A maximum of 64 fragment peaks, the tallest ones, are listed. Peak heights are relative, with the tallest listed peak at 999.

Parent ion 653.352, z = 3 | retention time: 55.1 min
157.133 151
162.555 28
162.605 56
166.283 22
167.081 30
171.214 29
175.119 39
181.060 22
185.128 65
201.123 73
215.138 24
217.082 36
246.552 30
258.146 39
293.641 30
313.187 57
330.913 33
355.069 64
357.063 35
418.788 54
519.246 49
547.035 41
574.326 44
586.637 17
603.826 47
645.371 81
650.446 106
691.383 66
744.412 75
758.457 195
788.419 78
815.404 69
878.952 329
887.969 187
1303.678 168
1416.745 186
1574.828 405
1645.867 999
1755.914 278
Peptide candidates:
1. ALQASALSAWRGVKENEK (confidence 90%)
Chemical formula: C85H140N26O27; Bond coverage: 7 of 17; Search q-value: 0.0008; Residues the ladder does not order: A1-L2, S8-K14, E15-K18
Annotation:
157.133 151 a2
162.555 28 unassigned
162.605 56 unassigned
166.283 22 unassigned
167.081 30 unassigned
171.214 29 unassigned
175.119 39 unassigned
181.060 22 unassigned
185.128 65 b2
201.123 73 LS internal
215.138 24 unassigned
217.082 36 unassigned
246.552 30 unassigned
258.146 39 y2-H2O
293.641 30 unassigned
313.187 57 b3
330.913 33 unassigned
355.069 64 unassigned
357.063 35 unassigned
418.788 54 unassigned
519.246 49 y4
547.035 41 unassigned
574.326 44 unassigned
586.637 17 unassigned
603.826 47 unassigned
645.371 81 unassigned
650.446 106 unassigned
691.383 66 unassigned
744.412 75 y13^2
758.457 195 unassigned
788.419 78 unassigned
815.404 69 unassigned
878.952 329 y16-NH3^2
887.969 187 unassigned
1303.678 168 y11
1416.745 186 y12
1574.828 405 y14
1645.867 999 y15
1755.914 278 y16-H2O

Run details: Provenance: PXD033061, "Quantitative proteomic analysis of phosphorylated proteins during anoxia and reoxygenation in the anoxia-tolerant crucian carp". Sample: Carassius carassius. Sample conditions: material: brain; extract: phosphopeptides (TiO2 enrichment). Digestion enzyme: trypsin. Recorded on Q Exactive.